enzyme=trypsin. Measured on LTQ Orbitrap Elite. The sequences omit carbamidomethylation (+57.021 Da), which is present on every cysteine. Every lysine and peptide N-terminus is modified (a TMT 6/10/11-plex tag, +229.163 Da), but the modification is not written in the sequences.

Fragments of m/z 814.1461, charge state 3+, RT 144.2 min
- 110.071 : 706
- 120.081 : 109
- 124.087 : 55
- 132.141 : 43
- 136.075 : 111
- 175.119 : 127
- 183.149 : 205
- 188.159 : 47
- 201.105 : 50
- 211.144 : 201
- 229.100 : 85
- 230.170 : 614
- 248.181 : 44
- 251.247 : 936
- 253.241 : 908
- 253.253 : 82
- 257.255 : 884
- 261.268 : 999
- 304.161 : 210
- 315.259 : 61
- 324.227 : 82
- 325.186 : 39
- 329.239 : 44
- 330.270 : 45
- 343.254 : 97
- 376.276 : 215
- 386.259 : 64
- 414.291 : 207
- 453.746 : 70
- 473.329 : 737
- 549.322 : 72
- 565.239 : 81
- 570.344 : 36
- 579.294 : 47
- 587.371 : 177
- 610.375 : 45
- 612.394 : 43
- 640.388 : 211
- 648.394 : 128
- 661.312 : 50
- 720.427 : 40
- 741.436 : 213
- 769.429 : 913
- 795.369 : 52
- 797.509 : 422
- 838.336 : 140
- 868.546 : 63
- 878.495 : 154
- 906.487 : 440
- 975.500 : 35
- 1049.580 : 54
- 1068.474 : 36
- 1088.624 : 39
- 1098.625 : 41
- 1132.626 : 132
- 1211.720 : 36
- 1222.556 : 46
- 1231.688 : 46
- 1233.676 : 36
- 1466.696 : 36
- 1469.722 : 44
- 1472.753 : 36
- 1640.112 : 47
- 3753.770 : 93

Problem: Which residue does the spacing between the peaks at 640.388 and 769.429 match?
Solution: Taking the difference yields 129.041, in agreement with glutamate (E), residue mass 129.043.

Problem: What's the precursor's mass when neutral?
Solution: Result 2439.416 Da; calc: (m/z − 1.00728) × 3.

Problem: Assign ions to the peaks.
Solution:
376.276: y1
473.329: y2
587.371: y3
797.509: y5
868.546: y6
1211.720: y9
343.254: b1
414.291: b2
640.388: b4
769.429: b5
906.487: b6
453.746: b6 2+
570.344: y3-NH3
315.259: a1
612.394: a4
741.436: a5
878.495: a6
324.227: PIL internal
325.186: PLN internal
110.071: immonium H
230.170: intact tag

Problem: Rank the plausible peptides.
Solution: IAPEEHPILLTEAPLNPK
Estimated probability: 99%

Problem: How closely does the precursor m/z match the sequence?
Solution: m/z calculated: 814.1454. Resulting error: +0.9 ppm.